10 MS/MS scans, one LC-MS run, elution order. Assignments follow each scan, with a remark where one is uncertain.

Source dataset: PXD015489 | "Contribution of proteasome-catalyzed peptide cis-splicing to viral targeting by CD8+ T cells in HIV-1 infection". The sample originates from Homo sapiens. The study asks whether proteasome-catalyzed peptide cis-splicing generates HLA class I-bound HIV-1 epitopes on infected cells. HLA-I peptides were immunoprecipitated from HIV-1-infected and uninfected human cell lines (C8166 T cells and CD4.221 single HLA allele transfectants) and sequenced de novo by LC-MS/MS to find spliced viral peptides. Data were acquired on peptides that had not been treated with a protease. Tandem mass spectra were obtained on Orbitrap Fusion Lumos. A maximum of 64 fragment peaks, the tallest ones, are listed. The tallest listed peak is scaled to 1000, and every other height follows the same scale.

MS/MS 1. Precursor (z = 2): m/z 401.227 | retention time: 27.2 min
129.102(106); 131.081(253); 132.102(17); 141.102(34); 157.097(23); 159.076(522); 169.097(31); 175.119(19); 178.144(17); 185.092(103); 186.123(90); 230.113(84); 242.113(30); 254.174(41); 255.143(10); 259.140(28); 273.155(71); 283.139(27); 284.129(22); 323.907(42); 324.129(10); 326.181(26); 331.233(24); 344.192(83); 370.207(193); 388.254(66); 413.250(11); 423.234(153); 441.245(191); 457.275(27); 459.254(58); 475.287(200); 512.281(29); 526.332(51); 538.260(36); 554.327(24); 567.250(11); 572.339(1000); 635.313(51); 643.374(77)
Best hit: SAAPSGKAI
Confidence: 95%
Fragment matches:
m/z 132.102: y1
m/z 331.233: y3
m/z 388.254: y4
m/z 475.287: y5
m/z 572.339: y6
m/z 643.374: y7
m/z 159.076: b2
m/z 230.113: b3
m/z 457.275: y5-H2O
m/z 554.327: y6-H2O
m/z 131.081: a2
m/z 141.102: int. AP-CO
m/z 157.097: int. PS-CO
m/z 169.097: int. AP
m/z 185.092: int. PS
m/z 186.123: int. GK
m/z 242.113: int. PSG
m/z 255.143: int. SGK-H2O
m/z 273.155: int. SGK
m/z 344.192: int. SGKA
m/z 370.207: int. PSGK
m/z 441.245: int. PSGKA

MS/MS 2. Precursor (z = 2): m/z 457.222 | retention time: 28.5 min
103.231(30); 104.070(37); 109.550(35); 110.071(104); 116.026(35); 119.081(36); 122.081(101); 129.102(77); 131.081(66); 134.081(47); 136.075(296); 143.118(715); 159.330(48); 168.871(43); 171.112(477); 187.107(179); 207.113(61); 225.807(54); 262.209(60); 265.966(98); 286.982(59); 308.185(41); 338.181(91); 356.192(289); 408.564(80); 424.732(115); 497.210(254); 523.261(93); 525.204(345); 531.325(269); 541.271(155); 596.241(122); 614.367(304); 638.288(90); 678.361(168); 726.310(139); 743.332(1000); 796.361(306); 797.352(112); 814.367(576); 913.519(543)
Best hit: VASDANHSL
Confidence: 90%
Fragment matches:
m/z 356.192: y3
m/z 541.271: y5
m/z 743.332: y7
m/z 814.367: y8
m/z 171.112: b2
m/z 338.181: y3-H2O
m/z 523.261: y5-H2O
m/z 638.288: y6-H2O
m/z 726.310: y7-NH3
m/z 796.361: y8-H2O
m/z 143.118: a2
m/z 110.071: Imm-H

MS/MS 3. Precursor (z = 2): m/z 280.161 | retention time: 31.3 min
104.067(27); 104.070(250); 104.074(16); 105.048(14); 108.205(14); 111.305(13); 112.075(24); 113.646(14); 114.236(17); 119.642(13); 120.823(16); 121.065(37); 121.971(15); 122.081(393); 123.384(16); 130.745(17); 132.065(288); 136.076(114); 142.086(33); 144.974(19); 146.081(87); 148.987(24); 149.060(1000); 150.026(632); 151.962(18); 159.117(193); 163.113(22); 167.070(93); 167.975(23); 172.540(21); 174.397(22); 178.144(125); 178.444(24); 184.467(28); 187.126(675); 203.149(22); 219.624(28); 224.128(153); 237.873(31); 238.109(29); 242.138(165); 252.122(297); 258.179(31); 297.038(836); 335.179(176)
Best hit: no reliable match

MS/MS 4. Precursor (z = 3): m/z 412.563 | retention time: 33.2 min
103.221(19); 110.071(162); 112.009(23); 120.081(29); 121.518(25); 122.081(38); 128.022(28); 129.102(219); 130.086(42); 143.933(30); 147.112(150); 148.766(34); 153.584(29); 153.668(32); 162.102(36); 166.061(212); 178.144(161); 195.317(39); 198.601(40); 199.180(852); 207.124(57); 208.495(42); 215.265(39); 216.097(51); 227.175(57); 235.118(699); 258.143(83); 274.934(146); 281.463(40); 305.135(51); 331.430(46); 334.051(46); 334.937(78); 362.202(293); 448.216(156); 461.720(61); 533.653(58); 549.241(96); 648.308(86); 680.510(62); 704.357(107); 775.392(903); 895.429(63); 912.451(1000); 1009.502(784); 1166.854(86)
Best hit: LLPHANEVSQK
Confidence: 98%
Fragment matches:
m/z 147.112: y1
m/z 362.202: y3
m/z 704.357: y6
m/z 775.392: y7
m/z 912.451: y8
m/z 1009.502: y9
m/z 227.175: b2
m/z 129.102: y1-H2O
m/z 130.086: y1-NH3
m/z 258.143: y2-NH3
m/z 895.429: y8-NH3
m/z 448.216: y8-NH3++
m/z 199.180: a2
m/z 207.124: int. PH-CO
m/z 216.097: int. SQ
m/z 235.118: int. PH
m/z 549.241: int. PHANE
m/z 648.308: int. PHANEV
m/z 110.071: Imm-H

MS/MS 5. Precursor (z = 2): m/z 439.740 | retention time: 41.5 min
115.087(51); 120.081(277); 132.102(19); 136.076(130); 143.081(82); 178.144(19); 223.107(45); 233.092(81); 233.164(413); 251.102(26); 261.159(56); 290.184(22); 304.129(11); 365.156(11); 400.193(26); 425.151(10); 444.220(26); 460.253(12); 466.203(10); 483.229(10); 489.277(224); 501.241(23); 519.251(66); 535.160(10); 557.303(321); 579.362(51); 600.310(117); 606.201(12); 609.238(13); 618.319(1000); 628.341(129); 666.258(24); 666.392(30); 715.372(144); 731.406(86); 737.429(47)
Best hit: FLVERNT
Confidence: 65%
Alternative assignments: FIEVGRSA (prob. 20%)
Fragment matches (best match):
m/z 519.251: y4
m/z 618.319: y5
m/z 731.406: y6
m/z 261.159: b2
m/z 501.241: y4-H2O
m/z 600.310: y5-H2O
m/z 628.341: b5-NH3
m/z 233.164: a2
m/z 400.193: int. ERN
m/z 120.081: Imm-F

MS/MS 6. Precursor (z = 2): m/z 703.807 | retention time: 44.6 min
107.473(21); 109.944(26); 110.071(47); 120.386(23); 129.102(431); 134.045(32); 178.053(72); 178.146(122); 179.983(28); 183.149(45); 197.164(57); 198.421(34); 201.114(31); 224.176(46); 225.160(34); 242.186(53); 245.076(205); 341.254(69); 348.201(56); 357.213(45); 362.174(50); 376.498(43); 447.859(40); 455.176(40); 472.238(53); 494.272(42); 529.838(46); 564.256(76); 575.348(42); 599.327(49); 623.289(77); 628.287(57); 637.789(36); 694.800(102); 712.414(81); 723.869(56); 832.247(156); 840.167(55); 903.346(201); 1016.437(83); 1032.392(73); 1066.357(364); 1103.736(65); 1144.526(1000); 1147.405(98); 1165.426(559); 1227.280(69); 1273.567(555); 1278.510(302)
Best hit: KLVSFHDDSDED
Confidence: 99%
Fragment matches:
m/z 134.045: y1
m/z 1066.357: y9
m/z 1165.426: y10
m/z 1278.510: y11
m/z 242.186: b2
m/z 341.254: b3
m/z 575.348: b5
m/z 712.414: b6
m/z 1144.526: b10
m/z 1273.567: b11
m/z 245.076: y2-H2O
m/z 224.176: b2-H2O
m/z 225.160: b2-NH3
m/z 348.201: b6-NH3++
m/z 564.256: b10-NH3++
m/z 628.287: b11-H2O++
m/z 694.800: precursor-H2O++
m/z 110.071: Imm-H

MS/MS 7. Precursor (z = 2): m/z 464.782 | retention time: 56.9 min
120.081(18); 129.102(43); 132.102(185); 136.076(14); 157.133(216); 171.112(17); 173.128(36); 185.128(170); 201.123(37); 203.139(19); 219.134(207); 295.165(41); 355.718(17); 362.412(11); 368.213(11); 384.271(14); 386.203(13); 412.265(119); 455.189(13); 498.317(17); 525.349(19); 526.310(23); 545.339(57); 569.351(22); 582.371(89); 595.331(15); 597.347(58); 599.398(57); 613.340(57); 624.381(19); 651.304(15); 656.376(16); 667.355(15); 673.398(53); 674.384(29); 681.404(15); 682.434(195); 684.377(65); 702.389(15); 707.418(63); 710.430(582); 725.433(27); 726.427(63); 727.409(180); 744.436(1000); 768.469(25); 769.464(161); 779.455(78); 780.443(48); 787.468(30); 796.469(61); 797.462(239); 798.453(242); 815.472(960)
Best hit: LAARIGQSL
Confidence: 95%
Fragment matches:
m/z 132.102: y1
m/z 219.134: y2
m/z 673.398: y6
m/z 744.436: y7
m/z 815.472: y8
m/z 185.128: b2
m/z 412.265: b4
m/z 525.349: b5
m/z 582.371: b6
m/z 710.430: b7
m/z 355.718: b7++
m/z 797.462: b8
m/z 201.123: y2-H2O
m/z 386.203: y4-H2O
m/z 656.376: y6-NH3
m/z 726.427: y7-H2O
m/z 727.409: y7-NH3
m/z 798.453: y8-NH3
m/z 779.455: b8-H2O
m/z 157.133: a2
m/z 384.271: a4
m/z 682.434: a7
m/z 769.464: a8
m/z 171.112: int. IG

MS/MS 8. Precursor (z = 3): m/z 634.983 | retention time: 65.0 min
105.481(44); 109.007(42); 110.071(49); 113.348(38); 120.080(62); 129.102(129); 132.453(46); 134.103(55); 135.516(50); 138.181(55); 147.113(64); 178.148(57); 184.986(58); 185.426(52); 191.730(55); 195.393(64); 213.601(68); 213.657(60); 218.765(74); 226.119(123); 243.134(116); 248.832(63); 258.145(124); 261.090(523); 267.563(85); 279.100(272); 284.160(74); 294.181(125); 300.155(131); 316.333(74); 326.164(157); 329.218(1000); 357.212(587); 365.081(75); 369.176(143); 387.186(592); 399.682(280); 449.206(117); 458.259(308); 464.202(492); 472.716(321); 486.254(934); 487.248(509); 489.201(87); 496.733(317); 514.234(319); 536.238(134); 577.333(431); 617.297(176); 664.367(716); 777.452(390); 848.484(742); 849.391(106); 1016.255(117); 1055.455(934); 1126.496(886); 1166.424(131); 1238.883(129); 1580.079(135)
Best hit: HRLEDM[+15.9949]EQALSPSVFK
Confidence: 99%
Fragment matches:
m/z 147.113: y1
m/z 294.181: y2
m/z 577.333: y5
m/z 664.367: y6
m/z 777.452: y7
m/z 848.484: y8
m/z 326.164: b5++
m/z 399.682: b6++
m/z 464.202: b7++
m/z 1055.455: b8
m/z 1126.496: b9
m/z 129.102: y1-H2O
m/z 284.160: int. PSV
m/z 110.071: Imm-H
m/z 120.080: Imm-F

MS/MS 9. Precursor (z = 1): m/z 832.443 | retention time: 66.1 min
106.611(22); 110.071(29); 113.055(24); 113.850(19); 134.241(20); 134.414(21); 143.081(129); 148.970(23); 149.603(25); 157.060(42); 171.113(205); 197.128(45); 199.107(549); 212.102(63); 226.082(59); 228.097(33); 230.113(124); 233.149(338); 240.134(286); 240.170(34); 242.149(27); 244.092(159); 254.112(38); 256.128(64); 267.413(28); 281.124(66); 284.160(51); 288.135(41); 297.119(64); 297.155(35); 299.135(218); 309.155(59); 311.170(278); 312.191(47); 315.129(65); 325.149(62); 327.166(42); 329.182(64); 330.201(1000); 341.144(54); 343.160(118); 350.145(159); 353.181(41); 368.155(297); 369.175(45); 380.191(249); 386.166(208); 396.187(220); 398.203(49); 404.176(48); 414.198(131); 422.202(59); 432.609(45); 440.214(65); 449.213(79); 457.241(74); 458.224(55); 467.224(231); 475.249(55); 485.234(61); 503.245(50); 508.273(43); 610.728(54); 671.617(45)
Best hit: AASSSVPTL
Confidence: 95%
Fragment matches:
m/z 233.149: y2
m/z 330.201: y3
m/z 143.081: b2
m/z 230.113: b3
m/z 404.176: b5
m/z 503.245: b6
m/z 312.191: y3-H2O
m/z 299.135: b4-H2O
m/z 386.166: b5-H2O
m/z 485.234: b6-H2O
m/z 475.249: a6
m/z 284.160: int. SVP

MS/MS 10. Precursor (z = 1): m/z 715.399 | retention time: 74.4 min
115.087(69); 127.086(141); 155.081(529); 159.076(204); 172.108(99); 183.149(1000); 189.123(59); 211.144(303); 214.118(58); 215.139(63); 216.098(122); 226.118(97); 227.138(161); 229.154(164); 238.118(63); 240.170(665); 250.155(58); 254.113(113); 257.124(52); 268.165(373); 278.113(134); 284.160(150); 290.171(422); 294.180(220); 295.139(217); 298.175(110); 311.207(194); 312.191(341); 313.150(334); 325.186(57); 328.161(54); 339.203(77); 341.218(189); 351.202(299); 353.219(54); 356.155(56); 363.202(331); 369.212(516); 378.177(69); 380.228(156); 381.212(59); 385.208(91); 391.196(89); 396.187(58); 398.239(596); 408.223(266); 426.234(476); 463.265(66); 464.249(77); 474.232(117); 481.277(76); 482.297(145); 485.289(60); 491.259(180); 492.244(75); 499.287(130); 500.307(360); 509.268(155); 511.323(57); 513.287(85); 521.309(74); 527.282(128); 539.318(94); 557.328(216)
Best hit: SAGPITGL
Confidence: 90%
Fragment matches:
m/z 189.123: y2
m/z 290.171: y3
m/z 500.307: y5
m/z 557.328: y6
m/z 159.076: b2
m/z 216.098: b3
m/z 313.150: b4
m/z 426.234: b5
m/z 527.282: b6
m/z 482.297: y5-H2O
m/z 539.318: y6-H2O
m/z 295.139: b4-H2O
m/z 408.223: b5-H2O
m/z 509.268: b6-H2O
m/z 398.239: a5
m/z 499.287: a6
m/z 226.118: int. AGP
m/z 268.165: int. GPI
m/z 294.180: int. PIT-H2O
m/z 312.191: int. PIT
m/z 339.203: int. AGPI
m/z 369.212: int. GPIT